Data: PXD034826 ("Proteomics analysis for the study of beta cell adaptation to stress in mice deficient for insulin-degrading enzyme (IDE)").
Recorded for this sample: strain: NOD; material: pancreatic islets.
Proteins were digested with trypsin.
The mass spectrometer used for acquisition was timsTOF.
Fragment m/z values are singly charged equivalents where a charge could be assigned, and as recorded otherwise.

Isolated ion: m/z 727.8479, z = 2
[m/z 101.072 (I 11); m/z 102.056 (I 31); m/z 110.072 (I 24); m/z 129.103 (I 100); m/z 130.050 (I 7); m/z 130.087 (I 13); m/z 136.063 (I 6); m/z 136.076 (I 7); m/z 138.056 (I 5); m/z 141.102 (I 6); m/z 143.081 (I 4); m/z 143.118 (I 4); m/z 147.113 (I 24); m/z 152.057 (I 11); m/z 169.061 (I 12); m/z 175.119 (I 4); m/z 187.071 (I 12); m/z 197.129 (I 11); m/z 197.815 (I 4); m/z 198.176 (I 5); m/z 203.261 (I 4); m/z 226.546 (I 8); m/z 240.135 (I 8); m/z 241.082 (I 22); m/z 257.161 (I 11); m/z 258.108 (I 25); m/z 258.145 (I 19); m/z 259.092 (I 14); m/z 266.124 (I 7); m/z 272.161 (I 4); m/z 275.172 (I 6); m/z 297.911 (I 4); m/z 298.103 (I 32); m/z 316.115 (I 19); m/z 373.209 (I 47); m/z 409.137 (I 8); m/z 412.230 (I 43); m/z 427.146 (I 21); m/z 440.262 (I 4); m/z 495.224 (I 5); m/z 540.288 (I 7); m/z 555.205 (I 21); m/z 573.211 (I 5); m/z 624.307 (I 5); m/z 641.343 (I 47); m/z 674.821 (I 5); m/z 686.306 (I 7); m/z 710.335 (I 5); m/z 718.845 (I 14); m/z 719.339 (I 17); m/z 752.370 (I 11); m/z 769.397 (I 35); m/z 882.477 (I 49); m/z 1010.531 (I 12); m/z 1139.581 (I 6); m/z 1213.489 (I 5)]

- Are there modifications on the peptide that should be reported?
  None to report.

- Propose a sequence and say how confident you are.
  {"EGEEQLQTQHQK": "99%"}

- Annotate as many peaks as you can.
  101.072 imm(Q), 102.056 a1, 110.072 imm(H), 129.103 y1-H2O, 130.087 y1-NH3, 147.113 y1, 169.061 b2-H2O, 187.071 b2, 241.082 int EE-H2O, 257.161 y2-H2O, 258.108 int EQ, 258.145 y2-NH3, 259.092 int EE, 266.124 int QH, 275.172 y2, 298.103 b3-H2O, 316.115 b3, 412.230 y3, 427.146 b4-H2O, 540.288 y4, 555.205 b5-H2O, 573.211 b5, 624.307 y5-NH3, 641.343 y5, 686.306 b6, 718.845 precursor-H2O^2+, 719.339 precursor-NH3^2+, 752.370 y6-NH3, 769.397 y6, 882.477 y7, 1010.531 y8, 1139.581 y9

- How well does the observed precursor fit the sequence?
  The m/z should be 727.8471 in theory, so the error is +1.0 ppm.